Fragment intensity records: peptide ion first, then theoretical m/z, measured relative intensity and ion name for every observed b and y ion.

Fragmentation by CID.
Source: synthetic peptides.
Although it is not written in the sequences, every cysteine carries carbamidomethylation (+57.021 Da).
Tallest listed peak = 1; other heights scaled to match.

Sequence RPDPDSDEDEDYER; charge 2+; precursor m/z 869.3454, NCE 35
254.16 (0.04) b2
369.19 (0.36) b3
467.22 (0.17) y3
581.27 (0.13) b5
582.25 (0.06) y4
711.29 (0.21) y5
783.33 (0.11) b7
826.32 (0.04) y6
912.37 (0.03) b8
955.36 (0.14) y7
1027.40 (0.18) b9
1070.39 (0.02) y8
1156.44 (0.05) b10
1157.42 (0.25) y9
1271.47 (0.18) b11
1272.45 (0.03) y10
1369.50 (1.00) y11
1484.53 (0.12) y12
1563.57 (0.05) b13
1581.58 (0.02) y13

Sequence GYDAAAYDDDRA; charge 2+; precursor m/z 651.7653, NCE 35
221.09 (0.03) b2
246.16 (0.02) y2
336.12 (0.13) b3
361.18 (0.12) y3
377.65 (0.02) y6^2
407.16 (0.13) b4
413.17 (0.08) y7^2
476.21 (0.20) y4
478.19 (0.32) b5
484.21 (0.03) y9^2
541.72 (0.03) y10^2
549.23 (0.57) b6
591.24 (0.50) y5
607.24 (0.54) b11^2
623.25 (0.31) y11^2
712.29 (0.33) b7
754.30 (1.00) y6
825.34 (0.89) y7
827.32 (0.10) b8
896.37 (0.38) y8
942.35 (0.12) b9
967.41 (0.13) y9
1057.37 (0.04) b10
1082.44 (0.11) y10

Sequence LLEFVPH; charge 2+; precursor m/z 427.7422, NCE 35
227.18 (0.47) b2
253.13 (0.09) y2
314.66 (0.04) y5^2
352.20 (0.05) y3
356.22 (0.16) b3
371.20 (0.04) y6^2
499.27 (0.22) y4
503.29 (0.03) b4
602.35 (0.02) b5
628.31 (1.00) y5
741.39 (0.04) y6

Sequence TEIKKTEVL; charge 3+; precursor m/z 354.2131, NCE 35
132.10 (0.23) y1
231.17 (0.39) y2
295.18 (0.05) y5^2
300.69 (0.02) b5^2
344.18 (0.12) b3
359.23 (0.02) y6^2
415.77 (0.44) y7^2
461.26 (0.13) y4
465.27 (1.00) b8^2
472.28 (0.03) b4
480.29 (0.18) y8^2
589.36 (0.01) y5
600.37 (0.01) b5
701.42 (0.02) b6

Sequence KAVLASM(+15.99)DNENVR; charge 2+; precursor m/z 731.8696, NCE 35
299.21 (0.10) b3
388.23 (0.15) y3
412.29 (0.25) b4
483.33 (0.40) b5
517.27 (0.10) y4
570.36 (0.10) b6
631.32 (0.55) y5
632.30 (0.25) y11^2
667.82 (0.25) y12^2
717.40 (0.05) b7
746.34 (0.25) y6
832.42 (0.40) b8
893.38 (0.15) y7
980.41 (1.00) y8
1051.45 (0.80) y9
1075.51 (0.10) b10
1164.53 (0.50) y10
1189.55 (0.05) b11
1263.60 (0.15) y11
1288.62 (0.15) b12
1334.64 (0.15) y12

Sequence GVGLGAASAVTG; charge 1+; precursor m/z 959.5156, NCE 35
505.26 (0.01) y6
526.30 (0.06) b7
613.33 (0.08) b8
633.32 (0.05) y8
684.37 (0.32) b9
746.40 (0.02) y9
783.44 (1.00) b10
803.43 (0.15) y10
884.48 (0.71) b11

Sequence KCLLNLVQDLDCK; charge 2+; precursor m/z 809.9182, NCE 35
289.13 (0.12) b2
307.14 (0.69) y2
402.22 (0.06) b3
422.17 (0.20) y3
515.30 (0.13) b4
535.25 (0.43) y4
599.34 (0.02) b10^2
609.31 (0.02) y10^2
629.34 (0.08) b5
650.28 (0.33) y5
656.85 (0.02) b11^2
665.86 (0.01) y11^2
736.87 (0.04) b12^2
742.43 (0.24) b6
745.87 (0.12) y12^2
778.34 (0.81) y6
841.50 (0.34) b7
877.41 (0.72) y7
969.55 (0.18) b8
990.49 (0.40) y8
1084.58 (0.58) b9
1104.54 (0.74) y9
1197.67 (0.21) b10
1217.62 (0.40) y10
1312.69 (1.00) b11
1330.70 (0.33) y11
1472.72 (0.08) b12
1490.73 (0.35) y12

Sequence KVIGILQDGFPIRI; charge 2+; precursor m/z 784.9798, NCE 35
288.20 (0.06) y2
341.25 (0.07) b3
398.28 (0.04) b4
401.29 (0.02) y3
409.23 (0.02) y7^2
462.78 (0.01) b9^2
473.26 (0.02) y8^2
498.34 (0.70) y4
511.36 (0.20) b5
529.80 (0.02) y9^2
536.31 (0.01) b10^2
586.35 (0.03) y10^2
614.86 (0.04) y11^2
624.44 (0.19) b6
641.38 (0.05) b12^2
645.41 (0.14) y5
671.40 (0.21) y12^2
702.43 (1.00) y6
719.43 (0.27) b13^2
720.93 (0.10) y13^2
752.50 (0.20) b7
817.46 (0.30) y7
867.53 (0.63) b8
924.55 (0.07) b9
945.52 (0.48) y8
1058.60 (0.72) y9
1071.62 (0.45) b10
1168.67 (0.02) b11
1171.68 (0.10) y10
1228.70 (0.43) y11
1281.76 (0.09) b12
1341.79 (0.37) y12
1440.86 (0.11) y13

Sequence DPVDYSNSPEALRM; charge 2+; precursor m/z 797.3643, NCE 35
306.16 (0.34) y2
312.16 (0.20) b3
419.24 (0.19) y3
427.18 (0.31) b4
490.28 (0.20) y4
584.28 (0.02) y10^2
590.25 (0.53) b5
619.32 (0.06) y5
641.79 (0.02) y11^2
677.28 (0.26) b6
691.32 (0.07) y12^2
716.38 (1.00) y6
722.84 (0.76) b13^2
739.85 (0.19) y13^2
803.41 (0.30) y7
878.35 (0.55) b8
917.45 (0.42) y8
975.41 (0.02) b9
1004.48 (0.81) y9
1104.45 (0.11) b10
1167.55 (0.49) y10
1175.49 (0.14) b11
1282.57 (0.70) y11
1288.57 (0.38) b12
1381.64 (0.05) y12

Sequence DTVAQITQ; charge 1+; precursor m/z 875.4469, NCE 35
316.15 (0.03) b3
361.21 (0.02) y3
387.19 (0.07) b4
489.27 (0.09) y4
515.25 (0.17) b5
560.30 (0.14) y5
628.33 (1.00) b6
659.37 (0.04) y6
729.38 (0.57) b7
760.42 (0.01) y7

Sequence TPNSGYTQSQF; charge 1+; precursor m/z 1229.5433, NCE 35
381.18 (0.05) y3
400.18 (0.02) b4
457.20 (0.04) b5
509.24 (0.10) y4
610.28 (0.24) y5
620.27 (0.35) b6
721.32 (0.22) b7
773.35 (0.16) y6
830.37 (0.21) y7
849.37 (0.64) b8
917.40 (0.34) y8
936.41 (0.29) b9
1031.44 (0.83) y9
1064.46 (1.00) b10
1128.50 (0.41) y10

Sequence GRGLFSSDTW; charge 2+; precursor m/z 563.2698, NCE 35
205.10 (0.30) y1
214.13 (0.01) b2
306.14 (0.19) y2
384.24 (0.14) b4
421.17 (0.04) y3
461.22 (0.32) b9^2
508.20 (0.05) y4
531.30 (0.38) b5
595.24 (0.13) y5
618.34 (0.16) b6
705.37 (0.13) b7
742.30 (0.09) y6
820.39 (0.28) b8
912.41 (0.02) y8
921.44 (1.00) b9